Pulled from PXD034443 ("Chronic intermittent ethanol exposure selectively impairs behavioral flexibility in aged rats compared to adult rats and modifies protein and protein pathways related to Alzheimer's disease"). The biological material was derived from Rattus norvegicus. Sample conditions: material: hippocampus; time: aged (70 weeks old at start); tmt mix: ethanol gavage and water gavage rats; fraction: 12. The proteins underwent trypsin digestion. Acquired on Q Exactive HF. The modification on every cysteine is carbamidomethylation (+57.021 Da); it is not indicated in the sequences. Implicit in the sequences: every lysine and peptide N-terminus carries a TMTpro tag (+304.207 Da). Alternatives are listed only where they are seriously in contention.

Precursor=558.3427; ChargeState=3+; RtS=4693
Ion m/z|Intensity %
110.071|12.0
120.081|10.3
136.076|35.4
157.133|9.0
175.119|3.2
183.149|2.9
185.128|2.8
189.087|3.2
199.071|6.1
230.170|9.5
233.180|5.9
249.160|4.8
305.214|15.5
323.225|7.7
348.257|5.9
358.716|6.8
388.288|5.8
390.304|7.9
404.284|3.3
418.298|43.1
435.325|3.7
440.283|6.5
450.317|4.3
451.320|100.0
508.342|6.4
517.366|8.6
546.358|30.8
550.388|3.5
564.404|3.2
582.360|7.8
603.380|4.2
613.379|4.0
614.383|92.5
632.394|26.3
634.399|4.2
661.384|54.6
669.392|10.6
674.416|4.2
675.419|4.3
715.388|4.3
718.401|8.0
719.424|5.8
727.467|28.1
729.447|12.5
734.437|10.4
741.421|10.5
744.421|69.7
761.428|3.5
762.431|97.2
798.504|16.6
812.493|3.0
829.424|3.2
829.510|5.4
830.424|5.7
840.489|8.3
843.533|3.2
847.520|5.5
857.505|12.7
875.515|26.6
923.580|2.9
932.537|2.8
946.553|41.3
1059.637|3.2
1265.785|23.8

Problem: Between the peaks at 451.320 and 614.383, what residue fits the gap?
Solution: The gap equals 163.063 and corresponds to tyrosine (Y), which has a residue mass of 163.063.

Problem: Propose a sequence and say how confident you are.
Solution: {"LQDTLALYK": "99%"}

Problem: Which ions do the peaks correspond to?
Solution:
  136.076 immonium Y
  157.133 int LA-CO
  185.128 int LA
  305.214 whole tag
  390.304 a(1)
  418.298 b(1)
  451.320 y(1)
  546.358 b(2)
  614.383 y(2)
  661.384 b(3)
  727.467 y(3)
  734.437 a(4)
  744.421 b(4)-H2O
  762.431 b(4)
  798.504 y(4)
  847.520 a(5)
  857.505 b(5)-H2O
  875.515 b(5)
  946.553 b(6)
  1059.637 b(7)